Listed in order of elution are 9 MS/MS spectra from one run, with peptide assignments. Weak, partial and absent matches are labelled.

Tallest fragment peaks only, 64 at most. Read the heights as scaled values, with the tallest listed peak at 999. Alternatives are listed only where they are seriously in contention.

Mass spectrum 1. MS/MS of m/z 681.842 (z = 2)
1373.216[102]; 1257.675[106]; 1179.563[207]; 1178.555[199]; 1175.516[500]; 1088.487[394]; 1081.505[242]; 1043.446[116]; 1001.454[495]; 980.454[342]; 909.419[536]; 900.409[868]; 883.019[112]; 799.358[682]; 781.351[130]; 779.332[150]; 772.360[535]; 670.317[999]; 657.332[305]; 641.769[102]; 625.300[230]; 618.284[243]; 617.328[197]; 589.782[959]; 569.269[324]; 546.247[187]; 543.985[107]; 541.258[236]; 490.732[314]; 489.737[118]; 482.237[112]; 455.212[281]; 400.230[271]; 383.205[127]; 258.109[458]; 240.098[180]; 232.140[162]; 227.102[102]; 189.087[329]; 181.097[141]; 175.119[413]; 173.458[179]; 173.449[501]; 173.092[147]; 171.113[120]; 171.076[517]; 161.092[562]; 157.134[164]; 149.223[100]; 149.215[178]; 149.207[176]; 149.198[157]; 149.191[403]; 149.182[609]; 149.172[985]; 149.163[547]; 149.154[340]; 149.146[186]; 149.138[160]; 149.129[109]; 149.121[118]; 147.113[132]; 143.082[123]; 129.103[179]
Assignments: y1 +R = 175.119, y3 +PQ = 400.230, y5 +EQ = 657.332, y6 +N[Deamidated] = 772.360, y7 +H = 909.419, y7++ = 455.212, y8 +A = 980.454, y8++ = 490.732, y9 +T = 1081.505, y9++ = 541.258, y10 +P = 1178.555, y10++ = 589.782, y11++ +A = 625.300, y3-NH3 = 383.205, a2 = 157.134, y10 isotope = 1179.563
Plausible peptides:
1. IAPTAHN[Deamidated]EQPQR: 0.99
Chemical formula: C57H91N19O20
Bond coverage: 9 of 11
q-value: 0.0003
Protein match: Nitroreductase family protein (HMPREF0397_0434, D5RB49)
Residues: 35-46
Taxon: Fusobacterium nucleatum

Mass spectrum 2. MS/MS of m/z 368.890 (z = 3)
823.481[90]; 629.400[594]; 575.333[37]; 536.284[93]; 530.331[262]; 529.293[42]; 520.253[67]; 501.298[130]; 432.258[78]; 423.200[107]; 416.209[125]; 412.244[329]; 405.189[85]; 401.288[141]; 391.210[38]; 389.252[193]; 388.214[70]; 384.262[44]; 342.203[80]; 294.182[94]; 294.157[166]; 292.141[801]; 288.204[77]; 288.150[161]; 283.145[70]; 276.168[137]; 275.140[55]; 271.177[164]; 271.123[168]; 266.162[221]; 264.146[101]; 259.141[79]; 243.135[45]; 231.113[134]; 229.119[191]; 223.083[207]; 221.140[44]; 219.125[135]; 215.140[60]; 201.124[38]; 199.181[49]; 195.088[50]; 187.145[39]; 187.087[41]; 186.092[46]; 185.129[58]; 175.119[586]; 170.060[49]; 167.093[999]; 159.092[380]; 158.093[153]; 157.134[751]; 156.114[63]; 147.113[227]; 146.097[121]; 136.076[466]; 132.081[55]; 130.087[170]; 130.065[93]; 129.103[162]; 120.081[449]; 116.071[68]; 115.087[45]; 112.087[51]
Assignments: y1 +R = 175.119, y2 +I = 288.204, y3 +I = 401.288, y4 +E = 530.331, y5 +V = 629.400, y6 +H[Carbamidomethyl] = 823.481, y6++ = 412.244, b2 +AI = 185.129, b5 +PH[Carbamidomethyl]V = 575.333, y1-NH3 = 158.093, y2-NH3 = 271.177, y3-NH3 = 384.262, a2 = 157.134, int VEI = 342.203, int PH[Carbamidomethyl]V = 391.210, int H[Carbamidomethyl]VE-H2O = 405.189, int H[Carbamidomethyl]VE = 423.200, int PH[Carbamidomethyl]VE = 520.253, int H[Carbamidomethyl]VEI = 536.284, immonium R-NH3 = 112.087
Plausible peptides:
1. AIPH[Carbamidomethyl]VEIIR: 0.90
Chemical formula: C50H85N15O13
Bond coverage: 7 of 8
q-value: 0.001
Protein match: L-lysine 2,3-aminomutase (kamA, Q8RHX4)
Residues: 192-200
Taxon: Fusobacterium nucleatum

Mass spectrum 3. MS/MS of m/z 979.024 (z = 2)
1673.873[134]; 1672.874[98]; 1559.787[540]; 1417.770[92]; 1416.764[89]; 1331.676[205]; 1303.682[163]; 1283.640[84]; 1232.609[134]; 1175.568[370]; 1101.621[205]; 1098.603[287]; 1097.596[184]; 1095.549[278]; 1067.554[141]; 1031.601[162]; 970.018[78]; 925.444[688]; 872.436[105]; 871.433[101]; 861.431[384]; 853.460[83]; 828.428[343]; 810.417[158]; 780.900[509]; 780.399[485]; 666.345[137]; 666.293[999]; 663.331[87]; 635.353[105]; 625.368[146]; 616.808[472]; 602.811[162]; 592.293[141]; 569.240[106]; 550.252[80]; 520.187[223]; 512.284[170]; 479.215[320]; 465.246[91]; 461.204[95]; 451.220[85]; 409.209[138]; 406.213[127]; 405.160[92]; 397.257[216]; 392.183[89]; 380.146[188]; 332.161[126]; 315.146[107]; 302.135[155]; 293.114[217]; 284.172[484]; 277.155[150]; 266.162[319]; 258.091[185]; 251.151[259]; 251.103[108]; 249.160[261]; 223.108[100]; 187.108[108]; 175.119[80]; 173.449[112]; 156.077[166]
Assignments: y2 +HK = 284.172, y3 +L = 397.257, y4 +D = 512.284, y5 +I = 625.368, y9 = 1031.601, b2 +YI = 277.155, b6 = 810.417, b7 +N[Deamidated] = 925.444, b9 +GI = 1095.549, b10 +H = 1232.609, b10++ = 616.808, b11 +V = 1331.676, b11++ = 666.345, b13 +ID = 1559.787, b13++ = 780.399, b14 +L = 1672.874, y2-H2O = 266.162, b3-H2O = 406.213, b14-NH3++ = 828.428, a2 = 249.160, a9 = 1067.554, a11 = 1303.682, parent-NH3++ = 970.018, int IH = 251.151, int HVID = 465.246, b13++ isotope = 780.900, b14 isotope = 1673.873
Plausible peptides:
1. YIFTERN[Deamidated]GIHVIDLHK with an M+1 precursor: 0.80

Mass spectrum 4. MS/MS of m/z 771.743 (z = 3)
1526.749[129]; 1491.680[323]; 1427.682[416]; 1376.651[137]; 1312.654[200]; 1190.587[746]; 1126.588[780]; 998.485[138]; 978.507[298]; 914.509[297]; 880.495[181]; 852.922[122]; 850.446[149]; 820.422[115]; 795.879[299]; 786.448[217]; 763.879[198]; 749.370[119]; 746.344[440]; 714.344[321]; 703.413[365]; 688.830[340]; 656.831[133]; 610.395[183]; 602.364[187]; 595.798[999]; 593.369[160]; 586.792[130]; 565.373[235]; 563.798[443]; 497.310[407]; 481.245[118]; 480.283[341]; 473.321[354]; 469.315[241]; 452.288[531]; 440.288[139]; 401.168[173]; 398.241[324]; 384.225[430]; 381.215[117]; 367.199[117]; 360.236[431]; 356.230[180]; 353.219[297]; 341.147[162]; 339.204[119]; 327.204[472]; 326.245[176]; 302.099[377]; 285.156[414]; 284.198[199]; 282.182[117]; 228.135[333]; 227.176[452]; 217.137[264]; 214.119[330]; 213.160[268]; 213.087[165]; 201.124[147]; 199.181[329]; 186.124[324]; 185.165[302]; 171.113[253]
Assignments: y3 +GRK = 360.236, y4 +I = 473.321, y5 +E = 602.364, y6 +T = 703.413, y7 +M[Oxidation] = 850.446, y8 +Q = 978.507, y10 +PD = 1190.587, y10++ = 595.798, y12 +GE = 1376.651, y12++ = 688.830, y13 +N[Deamidated] = 1491.680, y13++ = 746.344, y14++ +V = 795.879, b2 +LG = 171.113, b3 +L = 284.198, b4 +N = 398.241, b5 +V = 497.310, b6 +L = 610.395, y7-CH4SO = 786.448, y8-CH4SO = 914.509, y8-NH3++ = 481.245, y10-CH4SO = 1126.588, y10-CH4SO++ = 563.798, y10-H2O++ = 586.792, y12-CH4SO = 1312.654, y12-CH4SO++ = 656.831, y13-CH4SO = 1427.682, y13-CH4SO++ = 714.344, y14-CH4SO = 1526.749, y14-CH4SO++ = 763.879, b4-NH3 = 381.215, b5-NH3 = 480.283, b6-NH3 = 593.369, a5 = 469.315, int VL-CO = 185.165, int NV-CO = 186.124, int LL-CO = 199.181, int PD = 213.087, int VL = 213.160, int NV = 214.119, int LL = 227.176, int LN = 228.135, int GLN = 285.156, int N[Deamidated]GE = 302.099, int VLL = 326.245, int LNV = 327.204, int PDQ = 341.147, int GLNV = 384.225, int VN[Deamidated]GE = 401.168, int LNVL = 440.288
Plausible peptides:
1. LGLNVLLVN[Deamidated]GEPDQM[Oxidation]TEIGRK: 0.99
Chemical formula: C99H169N27O34S
Bond coverage: 15 of 20
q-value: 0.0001
Protein match: N-acetyl sugar amidotransferase (HMPREF0397_1941, D5RFF6)
Residues: 83-103
Taxon: Fusobacterium nucleatum

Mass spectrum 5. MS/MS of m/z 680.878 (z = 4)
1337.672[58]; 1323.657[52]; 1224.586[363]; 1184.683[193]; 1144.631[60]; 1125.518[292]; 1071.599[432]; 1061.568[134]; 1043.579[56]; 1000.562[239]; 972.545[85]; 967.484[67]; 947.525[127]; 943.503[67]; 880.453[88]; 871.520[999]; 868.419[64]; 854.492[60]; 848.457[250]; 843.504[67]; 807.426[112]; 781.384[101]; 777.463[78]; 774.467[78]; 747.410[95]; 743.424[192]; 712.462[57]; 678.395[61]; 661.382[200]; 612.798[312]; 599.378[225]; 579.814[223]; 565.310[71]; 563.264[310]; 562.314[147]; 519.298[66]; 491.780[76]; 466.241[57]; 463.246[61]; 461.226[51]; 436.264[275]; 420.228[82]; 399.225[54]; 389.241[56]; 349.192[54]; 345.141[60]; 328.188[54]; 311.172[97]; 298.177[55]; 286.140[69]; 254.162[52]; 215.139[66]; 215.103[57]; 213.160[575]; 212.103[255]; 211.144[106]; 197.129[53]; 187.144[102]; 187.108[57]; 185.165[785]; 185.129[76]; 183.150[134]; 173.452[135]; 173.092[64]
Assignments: none
Plausible peptides: unidentified

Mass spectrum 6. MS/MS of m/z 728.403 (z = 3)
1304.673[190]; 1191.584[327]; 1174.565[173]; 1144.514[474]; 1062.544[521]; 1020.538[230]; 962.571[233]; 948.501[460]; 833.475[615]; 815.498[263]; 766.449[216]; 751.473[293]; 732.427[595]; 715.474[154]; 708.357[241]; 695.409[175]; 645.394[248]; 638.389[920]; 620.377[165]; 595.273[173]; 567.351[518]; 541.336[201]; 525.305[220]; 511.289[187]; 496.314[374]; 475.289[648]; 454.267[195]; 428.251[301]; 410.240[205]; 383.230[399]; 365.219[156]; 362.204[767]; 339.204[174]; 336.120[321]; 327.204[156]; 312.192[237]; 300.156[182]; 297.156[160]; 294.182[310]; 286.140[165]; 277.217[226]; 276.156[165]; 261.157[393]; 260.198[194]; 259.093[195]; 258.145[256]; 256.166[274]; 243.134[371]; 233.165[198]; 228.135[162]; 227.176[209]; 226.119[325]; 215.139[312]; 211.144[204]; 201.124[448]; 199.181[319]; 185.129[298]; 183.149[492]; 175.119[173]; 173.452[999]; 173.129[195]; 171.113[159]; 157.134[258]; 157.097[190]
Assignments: y2 +NK = 261.157, y3 +T = 362.204, y4 +I = 475.289, y6 +GI = 645.394, y7 +S = 732.427, y8 +T = 833.475, y9 +N[Deamidated] = 948.501, y10 +N = 1062.544, y11 +E = 1191.584, y12 +I = 1304.673, b3 +GAP = 226.119, b4 +I = 339.204, b6 +TA = 511.289, b8 +IA = 695.409, b9 +A = 766.449, y11-NH3 = 1174.565, int AIA = 256.166, int SGI = 258.145, int PIT-H2O = 294.182, int PIT = 312.192, int AIAA = 327.204, int APIT = 383.230, int PITAI = 496.314, int PITAIA = 567.351
Plausible peptides:
1. GAPITAIAAIIENN[Deamidated]TSGIITNK: 0.98
Chemical formula: C95H163N25O33
Bond coverage: 15 of 21
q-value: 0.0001
Protein match: NMT1/THI5-like protein (HMPREF0397_0386, D5RB01)
Residues: 105-126
Taxon: Fusobacterium nucleatum

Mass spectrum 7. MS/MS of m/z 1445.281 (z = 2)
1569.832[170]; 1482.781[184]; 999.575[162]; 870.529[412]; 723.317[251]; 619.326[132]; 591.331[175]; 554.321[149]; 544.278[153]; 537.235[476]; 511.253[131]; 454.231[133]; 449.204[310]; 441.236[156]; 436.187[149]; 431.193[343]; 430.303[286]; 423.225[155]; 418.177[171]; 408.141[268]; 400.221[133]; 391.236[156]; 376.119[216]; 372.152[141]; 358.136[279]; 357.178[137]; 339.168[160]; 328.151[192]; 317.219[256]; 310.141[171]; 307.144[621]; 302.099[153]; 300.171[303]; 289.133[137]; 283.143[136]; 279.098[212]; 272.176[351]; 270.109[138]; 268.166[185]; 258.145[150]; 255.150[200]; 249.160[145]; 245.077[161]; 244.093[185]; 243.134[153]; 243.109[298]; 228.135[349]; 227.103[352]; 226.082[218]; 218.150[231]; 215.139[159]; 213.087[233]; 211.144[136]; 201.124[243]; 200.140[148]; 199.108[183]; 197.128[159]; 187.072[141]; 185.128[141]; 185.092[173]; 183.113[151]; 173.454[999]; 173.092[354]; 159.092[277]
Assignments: y2 +AK = 218.150, y3 +V = 317.219, y4 +I = 430.303, y8 = 870.529, y9 +E = 999.575, b2 +WL = 300.171, b5 +YGV = 619.326, y2-H2O = 200.140, y2-NH3 = 201.124, a2 = 272.176, a5 = 591.331, immonium W = 159.092
Plausible peptides:
1. WLYGVMNEQIVDLSKLEPETIIVAK with an M+1 precursor: 0.85
Chemical formula: C133H214N30O39S
Bond coverage: 7 of 24
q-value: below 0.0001
Protein match: Phosphoenolpyruvate-protein phosphotransferase (ptsP, D5RFR8)
Residues: 140-164
Taxon: Fusobacterium nucleatum

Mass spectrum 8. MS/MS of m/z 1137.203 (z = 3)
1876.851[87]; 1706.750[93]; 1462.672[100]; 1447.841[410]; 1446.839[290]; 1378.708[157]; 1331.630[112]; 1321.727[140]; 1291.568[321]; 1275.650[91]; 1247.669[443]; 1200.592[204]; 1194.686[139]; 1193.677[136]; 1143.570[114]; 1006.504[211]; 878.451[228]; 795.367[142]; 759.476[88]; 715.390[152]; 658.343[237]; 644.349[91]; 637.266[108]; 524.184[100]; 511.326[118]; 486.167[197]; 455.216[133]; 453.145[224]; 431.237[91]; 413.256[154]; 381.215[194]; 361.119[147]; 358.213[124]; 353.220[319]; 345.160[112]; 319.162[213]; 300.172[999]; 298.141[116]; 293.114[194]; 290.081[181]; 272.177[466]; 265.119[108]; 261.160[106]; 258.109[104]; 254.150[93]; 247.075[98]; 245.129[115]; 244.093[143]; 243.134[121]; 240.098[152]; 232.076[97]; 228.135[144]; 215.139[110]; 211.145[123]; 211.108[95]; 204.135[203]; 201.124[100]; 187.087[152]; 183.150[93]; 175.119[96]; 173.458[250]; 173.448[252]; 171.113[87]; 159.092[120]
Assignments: y2 +GK = 204.135, y3 +N[Deamidated] = 319.162, y6 +PLE = 658.343, y11 = 1291.568, y16 = 1876.851, b2 +LW = 300.172, b3 +I = 413.256, a2 = 272.177, int IAC[Carbamidomethyl] = 345.160, int AC[Carbamidomethyl]E = 361.119, int C[Carbamidomethyl]EY = 453.145, int PLEN[Deamidated] = 455.216, int AC[Carbamidomethyl]EY = 524.184, immonium W = 159.092
Plausible peptides:
1. LWIAC[Carbamidomethyl]EYIANGIEYIATHPDFNC[Carbamidomethyl]PLEN[Deamidated]GK: 0.70

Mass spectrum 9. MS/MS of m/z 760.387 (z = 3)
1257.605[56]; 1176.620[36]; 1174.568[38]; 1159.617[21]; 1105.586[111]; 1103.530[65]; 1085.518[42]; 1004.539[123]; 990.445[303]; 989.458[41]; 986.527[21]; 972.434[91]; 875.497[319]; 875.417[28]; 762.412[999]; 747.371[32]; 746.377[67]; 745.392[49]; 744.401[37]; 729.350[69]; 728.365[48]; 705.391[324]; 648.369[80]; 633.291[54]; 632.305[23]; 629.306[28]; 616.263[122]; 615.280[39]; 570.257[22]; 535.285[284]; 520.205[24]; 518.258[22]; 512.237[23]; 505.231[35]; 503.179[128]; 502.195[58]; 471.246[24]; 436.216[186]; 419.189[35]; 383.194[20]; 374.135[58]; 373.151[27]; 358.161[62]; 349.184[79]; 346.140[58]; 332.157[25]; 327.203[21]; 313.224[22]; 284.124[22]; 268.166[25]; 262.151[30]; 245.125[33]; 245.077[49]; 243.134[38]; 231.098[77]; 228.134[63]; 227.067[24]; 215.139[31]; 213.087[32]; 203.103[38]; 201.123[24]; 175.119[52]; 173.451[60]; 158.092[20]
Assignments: y1 +R = 175.119, y2 +S = 262.151, y3 +S = 349.184, y4 +S = 436.216, y5 +V = 535.285, y6 +I = 648.369, y7 +G = 705.391, y8 +G = 762.412, y9 +I = 875.497, y10 +E = 1004.539, y11 +T = 1105.586, y12 +A = 1176.620, b4 = 520.205, b5 +L = 633.291, b6 +L = 746.377, b7 +E = 875.417, b8 +D = 990.445, b9 +L = 1103.530, b10 +A = 1174.568, y1-NH3 = 158.092, y2-NH3 = 245.125, y3-NH3 = 332.157, y4-NH3 = 419.189, y5-NH3 = 518.258, y8-H2O = 744.401, y8-NH3 = 745.392, y10-H2O = 986.527, b2-NH3 = 227.067, b3-H2O = 373.151, b3-NH3 = 374.135, b4-H2O = 502.195, b4-NH3 = 503.179, b5-H2O = 615.280, b5-NH3 = 616.263, b6-H2O = 728.365, b6-NH3 = 729.350, b8-H2O = 972.434, b9-H2O = 1085.518, b11-H2O = 1257.605, int TE-CO = 203.103, int TE-H2O = 213.087, int EL-CO = 215.139, int IGG = 228.134, int TE = 231.098, int EL = 243.134, int ED = 245.077, int GGIV = 327.203, int LED = 358.161, int LLED = 471.246, int N[Deamidated]FEL = 505.231
Plausible peptides:
1. QN[Deamidated]FELLEDLATEIGGIVSSSR: 0.99
Chemical formula: C98H159N25O37
Bond coverage: 17 of 20
Protein match: Electron transfer flavoprotein FAD-binding domain protein (etfA, D5RDU7)
Residues: 283-303
Taxon: Fusobacterium nucleatum

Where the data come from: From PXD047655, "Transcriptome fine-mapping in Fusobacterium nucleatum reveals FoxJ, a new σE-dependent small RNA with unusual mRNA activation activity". Derived from Fusobacterium nucleatum subsp. nucleatum ATCC 23726. Recorded for this sample: strain: ATCC 23726; material: cells; genome: NZ_CP028109.1. The protease here was trypsin. Which instrument and fragmentation? Orbitrap Fusion and HCD.